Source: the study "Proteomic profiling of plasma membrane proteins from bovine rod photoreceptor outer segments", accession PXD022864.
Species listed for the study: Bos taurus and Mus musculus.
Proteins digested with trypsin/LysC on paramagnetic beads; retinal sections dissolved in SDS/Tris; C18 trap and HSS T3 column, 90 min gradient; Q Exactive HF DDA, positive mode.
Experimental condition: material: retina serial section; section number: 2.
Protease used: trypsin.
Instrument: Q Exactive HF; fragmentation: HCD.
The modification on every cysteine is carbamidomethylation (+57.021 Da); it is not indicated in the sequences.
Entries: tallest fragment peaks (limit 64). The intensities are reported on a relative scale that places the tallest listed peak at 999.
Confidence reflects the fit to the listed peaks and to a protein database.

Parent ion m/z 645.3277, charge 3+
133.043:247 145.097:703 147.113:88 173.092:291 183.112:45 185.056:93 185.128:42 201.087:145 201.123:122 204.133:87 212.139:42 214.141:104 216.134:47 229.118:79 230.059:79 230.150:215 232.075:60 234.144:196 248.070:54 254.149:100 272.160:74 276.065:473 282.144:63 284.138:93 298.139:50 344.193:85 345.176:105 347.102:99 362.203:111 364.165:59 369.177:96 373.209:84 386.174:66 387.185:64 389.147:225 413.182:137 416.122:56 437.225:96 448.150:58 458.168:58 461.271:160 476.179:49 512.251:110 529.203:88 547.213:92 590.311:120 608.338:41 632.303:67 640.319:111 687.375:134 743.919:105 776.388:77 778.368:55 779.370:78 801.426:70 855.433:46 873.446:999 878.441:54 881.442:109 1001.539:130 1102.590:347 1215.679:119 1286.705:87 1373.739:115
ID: TACDLSAITKPWEVQSK
How sure: almost certain, 99%
Also possible: nothing close
PTMs: only the fixed ones
Chemical formula: C84H136N22O28S
Theoretical neutral mass: 1932.9615 Da
Precursor mass error: -0.1 ppm
Share of listed intensity explained: 83%
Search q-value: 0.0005
Ions assigned:
133.043 247 immonium C(cam)
145.097 703 a2
147.113 88 y1
173.092 291 b2
183.112 45 int(LS-H2O)
185.056 93 unassigned
185.128 42 int(AI)
201.087 145 unassigned
201.123 122 int(LS)
204.133 87 unassigned
212.139 42 int(TK-H2O)
214.141 104 unassigned
216.134 47 y2-H2O
229.118 79 int(DL)
230.059 79 unassigned
230.150 215 int(TK)
232.075 60 int(AC)
234.144 196 y2
248.070 54 int(CD-CO)
254.149 100 int(LSA-H2O)
272.160 74 int(LSA)
276.065 473 int(CD)
282.144 63 unassigned
284.138 93 int(PW)
298.139 50 unassigned
344.193 85 y3-H2O
345.176 105 y3-NH3
347.102 99 int(ACD)
362.203 111 y3
364.165 59 unassigned
369.177 96 unassigned
373.209 84 int(SAIT)
386.174 66 unassigned
387.185 64 int(DLSA)
389.147 225 int(CDL)
413.182 137 int(PWE)
416.122 56 unassigned
437.225 96 y7++
448.150 58 b4
458.168 58 unassigned
461.271 160 y4
476.179 49 int(CDLS)
512.251 110 int(PWEV)
529.203 88 unassigned
547.213 92 unassigned
590.311 120 y5
608.338 41 y10++
632.303 67 unassigned
640.319 111 unassigned
687.375 134 y12++
743.919 105 y13++
776.388 77 y6
778.368 55 b14-NH3++
779.370 78 unassigned
801.426 70 y14++
855.433 46 y7-H2O
873.446 999 y7
878.441 54 unassigned
881.442 109 y15++
1001.539 130 y8
1102.590 347 y9
1215.679 119 y10
1286.705 87 y11
1373.739 115 y12